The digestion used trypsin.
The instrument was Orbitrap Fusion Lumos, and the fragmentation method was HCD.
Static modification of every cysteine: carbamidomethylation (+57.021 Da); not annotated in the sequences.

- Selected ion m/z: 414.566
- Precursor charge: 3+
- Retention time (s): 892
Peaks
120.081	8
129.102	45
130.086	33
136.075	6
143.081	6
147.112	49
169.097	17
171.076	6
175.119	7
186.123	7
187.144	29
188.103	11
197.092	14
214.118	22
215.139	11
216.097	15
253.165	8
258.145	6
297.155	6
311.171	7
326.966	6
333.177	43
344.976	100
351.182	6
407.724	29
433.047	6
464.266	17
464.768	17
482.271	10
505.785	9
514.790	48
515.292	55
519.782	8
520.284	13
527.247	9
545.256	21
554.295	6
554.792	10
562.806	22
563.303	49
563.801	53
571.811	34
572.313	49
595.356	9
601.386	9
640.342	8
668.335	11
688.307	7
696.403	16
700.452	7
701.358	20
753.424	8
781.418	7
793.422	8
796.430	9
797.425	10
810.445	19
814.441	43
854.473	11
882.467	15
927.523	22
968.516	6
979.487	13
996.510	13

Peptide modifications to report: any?
The answer is no.

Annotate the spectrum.
y1 +K	147.112
y3 +GE	333.177
y5 +PD	545.256
y6 +R	701.358
y6 2+	351.182
y7 +I	814.441
y7 2+	407.724
y8 +L	927.523
y8 2+	464.266
y9 2+ +T	514.790
y10 2+ +N	571.811
b2 +VN	214.118
y1-H2O	129.102
y1-NH3	130.086
y2-H2O	258.145
y5-H2O	527.247
y7-H2O	796.430
y9-H2O 2+	505.785
y10-H2O 2+	562.806
y10-NH3 2+	563.303
b2-NH3	197.092
b3-H2O	297.155
a2	186.123
internal TL-CO	187.144
internal NT-CO	188.103
internal TL	215.139
internal NT	216.097
internal IRPD	482.271
y8 2+ 13C	464.768
y9 2+ 13C	515.292
y10-NH3 2+ 13C	563.801

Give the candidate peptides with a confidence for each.
  VNTLIRPDGEK (99%)

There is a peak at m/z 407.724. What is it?
The peak at m/z 407.724 is y7 2+: the last 7 residues (IRPDGEK), charge 2+.

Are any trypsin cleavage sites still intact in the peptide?
Missed sites: 0.

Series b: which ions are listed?
b2.